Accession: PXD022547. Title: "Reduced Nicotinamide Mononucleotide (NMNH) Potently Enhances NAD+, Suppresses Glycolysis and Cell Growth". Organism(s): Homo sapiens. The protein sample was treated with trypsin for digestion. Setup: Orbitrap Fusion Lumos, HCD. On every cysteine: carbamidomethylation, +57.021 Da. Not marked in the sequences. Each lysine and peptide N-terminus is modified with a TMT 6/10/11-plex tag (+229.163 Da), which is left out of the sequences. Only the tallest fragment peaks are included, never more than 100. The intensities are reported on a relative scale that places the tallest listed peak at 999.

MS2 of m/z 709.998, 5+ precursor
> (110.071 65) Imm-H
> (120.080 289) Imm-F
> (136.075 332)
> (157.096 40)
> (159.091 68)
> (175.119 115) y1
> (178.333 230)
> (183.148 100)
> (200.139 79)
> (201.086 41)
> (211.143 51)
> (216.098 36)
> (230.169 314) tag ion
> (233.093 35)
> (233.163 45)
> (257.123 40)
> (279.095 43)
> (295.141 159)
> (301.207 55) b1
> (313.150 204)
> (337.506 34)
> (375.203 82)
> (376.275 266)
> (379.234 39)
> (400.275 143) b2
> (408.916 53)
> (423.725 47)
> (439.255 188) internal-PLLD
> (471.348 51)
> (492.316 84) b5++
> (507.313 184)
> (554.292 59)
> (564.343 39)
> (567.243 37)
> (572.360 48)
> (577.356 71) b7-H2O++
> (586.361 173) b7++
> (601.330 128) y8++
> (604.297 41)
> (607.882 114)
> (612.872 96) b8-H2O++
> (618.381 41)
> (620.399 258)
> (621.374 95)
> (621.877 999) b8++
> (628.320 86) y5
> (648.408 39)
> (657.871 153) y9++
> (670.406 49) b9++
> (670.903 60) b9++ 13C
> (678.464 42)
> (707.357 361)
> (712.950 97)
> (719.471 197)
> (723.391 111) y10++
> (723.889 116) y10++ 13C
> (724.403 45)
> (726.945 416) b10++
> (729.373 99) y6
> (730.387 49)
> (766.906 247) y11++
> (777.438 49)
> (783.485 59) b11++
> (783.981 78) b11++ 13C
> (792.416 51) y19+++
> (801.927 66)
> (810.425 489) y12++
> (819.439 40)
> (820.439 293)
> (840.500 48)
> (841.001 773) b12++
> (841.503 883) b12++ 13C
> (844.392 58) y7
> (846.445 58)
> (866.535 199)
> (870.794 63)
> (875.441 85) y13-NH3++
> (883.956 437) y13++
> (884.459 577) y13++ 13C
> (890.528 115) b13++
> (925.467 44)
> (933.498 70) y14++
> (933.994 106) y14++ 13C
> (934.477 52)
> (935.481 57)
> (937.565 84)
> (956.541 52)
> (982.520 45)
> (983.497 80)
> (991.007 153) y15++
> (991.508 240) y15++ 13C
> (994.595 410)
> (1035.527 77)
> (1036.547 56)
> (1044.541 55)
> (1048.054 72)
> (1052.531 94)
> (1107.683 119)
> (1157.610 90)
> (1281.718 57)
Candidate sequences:
1. AVPEKSTAPLLDVFSSMLKDTTSQHR (0.99)
Elemental formula: C148[13C]12H264N37[15N]3O47S | Calculated monoisotopic mass: 3544.9532 Da | Intensity explained: 58% | Backbone bonds with an ion: 19 of 25 | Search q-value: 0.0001 | Source protein: Death-inducer obliterator 1 (DIDO1, Q9BTC0) | Taxon: Homo sapiens | Precursor neutral mass: 3544.954 Da | Order taken from the database: P3-K5, S6-T7, T22-H25